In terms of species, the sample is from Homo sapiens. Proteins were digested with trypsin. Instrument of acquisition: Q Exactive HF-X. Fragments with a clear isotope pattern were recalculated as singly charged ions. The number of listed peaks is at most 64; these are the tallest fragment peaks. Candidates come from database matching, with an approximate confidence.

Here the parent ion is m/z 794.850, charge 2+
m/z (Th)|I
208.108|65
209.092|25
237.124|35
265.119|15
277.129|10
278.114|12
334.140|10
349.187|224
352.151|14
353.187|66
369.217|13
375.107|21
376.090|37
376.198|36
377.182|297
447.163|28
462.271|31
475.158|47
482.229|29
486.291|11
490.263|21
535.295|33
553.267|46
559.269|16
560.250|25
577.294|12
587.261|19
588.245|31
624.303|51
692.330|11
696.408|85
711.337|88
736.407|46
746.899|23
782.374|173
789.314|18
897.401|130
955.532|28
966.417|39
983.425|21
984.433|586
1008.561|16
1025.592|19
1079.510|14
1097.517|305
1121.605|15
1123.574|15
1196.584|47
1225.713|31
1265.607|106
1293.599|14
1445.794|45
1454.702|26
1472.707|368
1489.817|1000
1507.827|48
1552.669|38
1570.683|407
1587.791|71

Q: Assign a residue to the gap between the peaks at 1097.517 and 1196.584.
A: The peaks are 99.067 apart, matching valine (V) with residue mass 99.068.

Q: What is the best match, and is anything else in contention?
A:
1. QPS[Phospho]VISDASAAEGDR[Label:13C(6)] (0.99)

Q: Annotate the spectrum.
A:
208.11,b2-18
209.09,b2-17
353.19,y3
375.11,b3-18
376.09,b3-17
475.16,b4-17
482.23,y4
553.27,y5
587.26,b5-18
588.25,b5-17
624.30,y6
711.34,y7
782.37,y8
789.31,b7-18
897.40,y9
966.42,y10-18
984.43,y10
1079.51,y11-18
1097.52,y11
1196.58,y12
1265.61,y13-98

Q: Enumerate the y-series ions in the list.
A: y3, y4, y5, y6, y7, y8, y9, y10, y11 and y12.